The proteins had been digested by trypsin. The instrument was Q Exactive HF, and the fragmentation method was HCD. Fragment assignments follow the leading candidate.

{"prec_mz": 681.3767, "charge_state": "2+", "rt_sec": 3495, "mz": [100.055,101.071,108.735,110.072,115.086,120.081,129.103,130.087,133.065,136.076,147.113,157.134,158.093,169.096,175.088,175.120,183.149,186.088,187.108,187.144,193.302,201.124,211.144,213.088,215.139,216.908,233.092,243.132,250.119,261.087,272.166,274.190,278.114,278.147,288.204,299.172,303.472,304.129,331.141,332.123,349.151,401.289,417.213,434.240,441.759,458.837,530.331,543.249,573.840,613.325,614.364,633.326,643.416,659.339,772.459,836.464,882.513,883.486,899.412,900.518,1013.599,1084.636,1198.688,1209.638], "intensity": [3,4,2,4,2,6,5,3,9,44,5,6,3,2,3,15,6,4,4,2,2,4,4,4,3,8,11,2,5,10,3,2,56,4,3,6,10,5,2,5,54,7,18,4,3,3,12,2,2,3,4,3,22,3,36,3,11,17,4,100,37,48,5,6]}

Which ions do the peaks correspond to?
101.07: imm. Q
136.08: imm. Y
158.09: y1-NH3
175.12: y1
186.09: int(NA)
215.14: int(EL-CO)
243.13: int(EL)
250.12: a2
261.09: b2-NH3
278.11: b2
288.20: y2
299.17: int(NAI)
331.14: b3-H2O
332.12: b3-NH3
349.15: b3
401.29: y3
441.76: y7-H2O^2
530.33: y4
643.42: y5
772.46: y6
882.51: y7-H2O
883.49: y7-NH3
900.52: y7
1013.60: y8
1084.64: y9
1198.69: y10

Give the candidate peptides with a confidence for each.
YNAIQELELIR (confidence 0.99)